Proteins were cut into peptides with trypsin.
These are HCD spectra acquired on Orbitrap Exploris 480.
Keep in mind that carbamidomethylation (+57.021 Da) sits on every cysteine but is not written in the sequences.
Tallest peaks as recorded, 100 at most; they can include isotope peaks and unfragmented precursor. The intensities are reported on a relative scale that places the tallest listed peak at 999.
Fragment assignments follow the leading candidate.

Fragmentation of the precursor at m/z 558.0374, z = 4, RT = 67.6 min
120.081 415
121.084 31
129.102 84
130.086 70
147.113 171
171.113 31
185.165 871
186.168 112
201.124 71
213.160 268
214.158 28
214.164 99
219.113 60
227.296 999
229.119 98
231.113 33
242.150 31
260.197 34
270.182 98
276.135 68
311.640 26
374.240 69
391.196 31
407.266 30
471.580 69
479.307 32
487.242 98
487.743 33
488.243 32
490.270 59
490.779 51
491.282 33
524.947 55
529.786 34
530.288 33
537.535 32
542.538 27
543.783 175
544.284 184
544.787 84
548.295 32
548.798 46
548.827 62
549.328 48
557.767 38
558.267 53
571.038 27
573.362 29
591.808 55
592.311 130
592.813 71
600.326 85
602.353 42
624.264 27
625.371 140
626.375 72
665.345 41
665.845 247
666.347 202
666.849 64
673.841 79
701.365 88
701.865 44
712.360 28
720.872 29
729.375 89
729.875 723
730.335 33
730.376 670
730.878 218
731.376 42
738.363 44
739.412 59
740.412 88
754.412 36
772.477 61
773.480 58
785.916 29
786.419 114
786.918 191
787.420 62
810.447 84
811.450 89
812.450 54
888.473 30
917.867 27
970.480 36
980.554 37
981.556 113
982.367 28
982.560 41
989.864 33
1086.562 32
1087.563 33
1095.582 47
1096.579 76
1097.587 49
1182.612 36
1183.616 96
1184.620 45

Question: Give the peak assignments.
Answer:
ion	m/z
y1	147.113
y2	260.197
y3	407.266
y5	625.371
y6	754.412
b2	213.160
b8^2+	487.242
b9	1086.562
b9^2+	543.783
b10^2+	600.326
b11^2+	673.841
b12^2+	738.363
y1-18	129.102
y1-17	130.086
a2	185.165
imm. F	120.081
imm. F isotope	121.084
a2 isotope	186.168
b2 isotope	214.164
b8^2+ isotope	487.743
b8^2+ 2nd isotope	488.243
b9^2+ isotope	544.284
b9^2+ 2nd isotope	544.787
y5 isotope	626.375
b9 isotope	1087.563

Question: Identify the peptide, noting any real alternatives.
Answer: VLHEEHVELLM[Oxidation]EEFAFLK
Match probability: 0.99
Alternatives: none

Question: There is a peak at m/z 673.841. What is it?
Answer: The peak at m/z 673.841 is assigned to b11^2+, which represents the first 11 residues (VLHEEHVELLM), charge 2+.

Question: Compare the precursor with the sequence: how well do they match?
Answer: The m/z calculates to 558.0370, so the error is +0.8 ppm.

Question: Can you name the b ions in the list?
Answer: b2, b8, b9, b10, b11 and b12.

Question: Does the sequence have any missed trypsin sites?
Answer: None were missed.